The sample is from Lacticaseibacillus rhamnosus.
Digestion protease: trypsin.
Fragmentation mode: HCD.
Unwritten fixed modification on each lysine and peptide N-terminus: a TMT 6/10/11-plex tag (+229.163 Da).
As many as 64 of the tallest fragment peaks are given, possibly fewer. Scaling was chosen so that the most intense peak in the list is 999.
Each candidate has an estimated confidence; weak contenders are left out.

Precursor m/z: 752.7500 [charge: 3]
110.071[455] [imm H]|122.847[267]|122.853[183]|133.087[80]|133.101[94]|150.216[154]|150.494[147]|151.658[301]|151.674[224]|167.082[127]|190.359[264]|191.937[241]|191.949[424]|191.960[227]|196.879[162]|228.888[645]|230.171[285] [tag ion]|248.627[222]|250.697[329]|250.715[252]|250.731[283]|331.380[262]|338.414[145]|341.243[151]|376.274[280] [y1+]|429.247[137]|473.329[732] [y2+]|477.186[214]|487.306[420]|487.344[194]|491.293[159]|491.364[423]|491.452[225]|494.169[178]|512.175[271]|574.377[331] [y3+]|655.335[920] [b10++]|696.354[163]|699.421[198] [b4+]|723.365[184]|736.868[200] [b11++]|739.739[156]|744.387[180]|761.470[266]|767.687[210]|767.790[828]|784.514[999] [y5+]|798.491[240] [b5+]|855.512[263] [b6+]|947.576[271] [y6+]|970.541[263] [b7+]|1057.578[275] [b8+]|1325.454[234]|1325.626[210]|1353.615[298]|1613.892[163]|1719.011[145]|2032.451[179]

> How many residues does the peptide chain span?
16 residues.

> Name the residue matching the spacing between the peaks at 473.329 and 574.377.
The interval measures 101.048 and matches threonine (T), residue mass 101.048.

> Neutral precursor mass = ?
Taking the proton mass 1.00728 off the m/z and then multiplying by 3 gives 2255.228 Da.

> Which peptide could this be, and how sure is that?
NIELVGDSHDYPITPK
Posterior probability: 99%

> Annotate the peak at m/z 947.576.
Peak m/z 947.576 -> y6+: the last 6 residues (YPITPK), charge 1+.